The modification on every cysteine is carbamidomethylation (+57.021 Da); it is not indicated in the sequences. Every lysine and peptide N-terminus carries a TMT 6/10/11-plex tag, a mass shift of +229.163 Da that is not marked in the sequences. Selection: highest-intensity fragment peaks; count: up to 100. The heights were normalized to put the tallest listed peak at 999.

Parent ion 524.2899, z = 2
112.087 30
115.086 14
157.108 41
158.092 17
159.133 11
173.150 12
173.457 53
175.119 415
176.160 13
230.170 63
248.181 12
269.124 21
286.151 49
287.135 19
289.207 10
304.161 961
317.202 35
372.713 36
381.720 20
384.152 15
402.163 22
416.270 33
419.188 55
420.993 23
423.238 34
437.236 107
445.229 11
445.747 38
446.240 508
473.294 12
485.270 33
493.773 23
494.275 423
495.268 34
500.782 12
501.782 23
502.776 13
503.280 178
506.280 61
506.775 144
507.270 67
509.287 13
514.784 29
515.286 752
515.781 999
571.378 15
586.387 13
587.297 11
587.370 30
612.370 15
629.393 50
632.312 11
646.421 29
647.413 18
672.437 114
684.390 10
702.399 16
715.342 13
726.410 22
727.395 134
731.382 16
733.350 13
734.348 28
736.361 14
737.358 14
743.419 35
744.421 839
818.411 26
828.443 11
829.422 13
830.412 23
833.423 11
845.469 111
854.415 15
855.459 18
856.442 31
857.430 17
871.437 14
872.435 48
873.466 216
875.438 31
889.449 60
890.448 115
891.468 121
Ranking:
1) SVGRDER (0.98)
Chemical formula: C39[13C]4H75N14[15N]O15; Theoretical neutral mass: 1046.5672 Da; Precursor mass error: -1.8 ppm; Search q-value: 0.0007; Protein: Protein-glutamine gamma-glutamyltransferase 2 (TGM2, P21980); Location: 430-436; Observed mass: 1046.565 Da
Marked peaks: 515.781 precursor-NH3²⁺ | 304.161 y2 | 744.421 b5 | 515.286 precursor-H2O²⁺ | 175.119 y1 | 873.466 b6 | 727.395 b5-NH3 | 845.469 a6 | 437.236 b6²⁺ | 230.170 whole tag | 419.188 y3 | 629.393 b4 | 286.151 y2-H2O | 157.108 y1-H2O | 372.713 b5²⁺ | 317.202 b1 | 416.270 b2 | 856.442 b6-NH3 | 112.087 Imm-R-NH3 | 726.410 b5-H2O | 402.163 y3-NH3 | 287.135 y2-NH3 | 855.459 b6-H2O | 158.092 y1-NH3 | 731.382 y6 | 612.370 b4-NH3 | 473.294 b3 | 632.312 y5 | 289.207 a1

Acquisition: The biological source of the sample is Homo sapiens. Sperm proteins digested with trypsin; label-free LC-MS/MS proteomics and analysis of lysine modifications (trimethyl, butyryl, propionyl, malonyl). Sample details: material: sperm from semen; clinical group: normal. The digest was prepared with trypsin. Spectra were acquired by HCD fragmentation; the instrument was Orbitrap Fusion.